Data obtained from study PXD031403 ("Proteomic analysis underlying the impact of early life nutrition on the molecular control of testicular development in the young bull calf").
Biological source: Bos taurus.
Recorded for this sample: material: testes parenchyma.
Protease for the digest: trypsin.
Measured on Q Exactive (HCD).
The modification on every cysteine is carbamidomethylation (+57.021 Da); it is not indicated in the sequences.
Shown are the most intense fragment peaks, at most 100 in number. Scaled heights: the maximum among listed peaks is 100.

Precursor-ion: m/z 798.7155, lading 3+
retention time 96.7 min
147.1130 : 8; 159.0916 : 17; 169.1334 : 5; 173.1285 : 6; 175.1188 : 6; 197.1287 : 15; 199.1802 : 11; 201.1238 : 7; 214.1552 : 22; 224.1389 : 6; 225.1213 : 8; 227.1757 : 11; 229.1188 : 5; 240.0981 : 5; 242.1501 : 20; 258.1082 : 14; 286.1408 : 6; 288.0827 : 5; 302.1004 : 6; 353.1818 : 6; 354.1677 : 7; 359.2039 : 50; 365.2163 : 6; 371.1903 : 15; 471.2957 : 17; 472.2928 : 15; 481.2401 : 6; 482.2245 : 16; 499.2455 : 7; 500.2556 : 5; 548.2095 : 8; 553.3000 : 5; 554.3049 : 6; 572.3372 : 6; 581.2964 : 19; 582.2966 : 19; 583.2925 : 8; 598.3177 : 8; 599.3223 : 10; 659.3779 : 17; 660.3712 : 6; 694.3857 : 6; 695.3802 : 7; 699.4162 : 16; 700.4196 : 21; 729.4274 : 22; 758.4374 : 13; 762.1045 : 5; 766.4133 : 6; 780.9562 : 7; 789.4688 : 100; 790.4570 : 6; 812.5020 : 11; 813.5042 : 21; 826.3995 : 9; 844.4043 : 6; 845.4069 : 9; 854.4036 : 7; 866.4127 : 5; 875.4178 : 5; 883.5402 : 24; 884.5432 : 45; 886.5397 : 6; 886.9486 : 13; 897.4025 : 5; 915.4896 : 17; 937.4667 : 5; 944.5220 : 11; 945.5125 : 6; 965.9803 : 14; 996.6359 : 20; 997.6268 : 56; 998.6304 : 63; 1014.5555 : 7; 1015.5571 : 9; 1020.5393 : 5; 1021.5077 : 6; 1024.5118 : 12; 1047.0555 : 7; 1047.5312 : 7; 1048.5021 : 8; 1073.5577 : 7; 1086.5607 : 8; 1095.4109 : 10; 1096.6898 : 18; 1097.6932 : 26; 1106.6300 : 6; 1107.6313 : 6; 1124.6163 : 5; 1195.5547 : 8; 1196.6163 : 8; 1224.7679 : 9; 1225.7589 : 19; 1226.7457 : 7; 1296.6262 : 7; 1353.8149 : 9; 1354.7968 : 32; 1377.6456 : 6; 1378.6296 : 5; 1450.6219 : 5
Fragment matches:
  147.1130 y1 +K
  471.2957 y4 +PQV
  572.3372 y5 +T
  659.3779 y6 +S
  758.4374 y7 +V
  944.5220 y8 +W
  1073.5577 y9 +E
  1095.4109 b10
  1450.6219 b13 +LLE
  159.0916 imm W
Putative IDs:
#1 AGM(+15.99)SM(+15.99)EQAQELLEWVSTPQVK: 0.90
Mods: oxidation on M3 and oxidation on M5; Mass error: +0.2 ppm; Backbone bonds with an ion: 8 of 20; Protein match: Glutathione S-transferase kappa (GSTK1, A0AAA9TW47); Location: 145-165; Taxon: Bos taurus
Probably co-isolated: QLEQVIAINLLPSR, charge 2, m/z 797.47; its peaks: y1 175.1188, b2 242.1501, y3 359.2039, b3 371.1903, b5 598.3177, y6 699.4162, y7 812.5020, y8 883.5402